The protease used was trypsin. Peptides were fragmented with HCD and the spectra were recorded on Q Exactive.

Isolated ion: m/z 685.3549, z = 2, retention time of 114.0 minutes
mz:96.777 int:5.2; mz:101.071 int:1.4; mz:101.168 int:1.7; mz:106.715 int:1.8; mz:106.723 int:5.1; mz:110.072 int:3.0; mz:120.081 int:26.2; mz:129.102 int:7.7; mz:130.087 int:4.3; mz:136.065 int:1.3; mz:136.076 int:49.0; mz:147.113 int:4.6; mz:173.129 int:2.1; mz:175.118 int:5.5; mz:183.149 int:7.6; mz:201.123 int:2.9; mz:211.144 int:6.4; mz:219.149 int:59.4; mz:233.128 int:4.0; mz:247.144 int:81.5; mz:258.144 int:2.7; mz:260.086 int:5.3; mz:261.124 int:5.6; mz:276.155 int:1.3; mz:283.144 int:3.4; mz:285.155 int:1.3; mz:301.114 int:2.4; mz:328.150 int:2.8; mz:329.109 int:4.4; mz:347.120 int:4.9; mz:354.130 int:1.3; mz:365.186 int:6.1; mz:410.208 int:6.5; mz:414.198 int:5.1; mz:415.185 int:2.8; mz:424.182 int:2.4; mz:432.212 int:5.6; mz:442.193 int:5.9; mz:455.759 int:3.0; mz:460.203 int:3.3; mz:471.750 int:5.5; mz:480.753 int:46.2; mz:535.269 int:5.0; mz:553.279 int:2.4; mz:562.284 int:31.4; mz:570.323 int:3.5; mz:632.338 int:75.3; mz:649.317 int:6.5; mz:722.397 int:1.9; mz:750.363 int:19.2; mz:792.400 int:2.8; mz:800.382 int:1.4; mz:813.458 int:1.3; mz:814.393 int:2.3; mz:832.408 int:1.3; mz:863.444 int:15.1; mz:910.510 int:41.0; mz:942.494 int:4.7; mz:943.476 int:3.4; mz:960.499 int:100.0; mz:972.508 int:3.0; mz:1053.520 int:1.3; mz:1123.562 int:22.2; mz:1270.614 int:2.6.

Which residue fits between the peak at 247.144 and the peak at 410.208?
Observed difference: 163.064. Matching residue: tyrosine (Y). Residue mass: 163.063.

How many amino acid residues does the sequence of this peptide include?
The peptide is 12 residues long.

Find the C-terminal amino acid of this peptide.
Lysine, K.

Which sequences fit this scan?
- VFYPLTNSTAEK (very strong, 99%)

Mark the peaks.
imm F 120.081 | y1-H2O 129.102 | y1-NH3 130.087 | imm Y 136.076 | y1 147.113 | internal PL-CO 183.149 | internal PL 211.144 | a2 219.149 | internal YP-CO 233.128 | b2 247.144 | y2-H2O 258.144 | internal YP 261.124 | y2 276.155 | b3 410.208 | y9-H2O^2 471.750 | y9^2 480.753 | y5 535.269 | y10-H2O^2 553.279 | y10^2 562.284 | y6 649.317 | y7 750.363 | y8 863.444 | y9-H2O 942.494 | y9-NH3 943.476 | y9 960.499 | y10 1123.562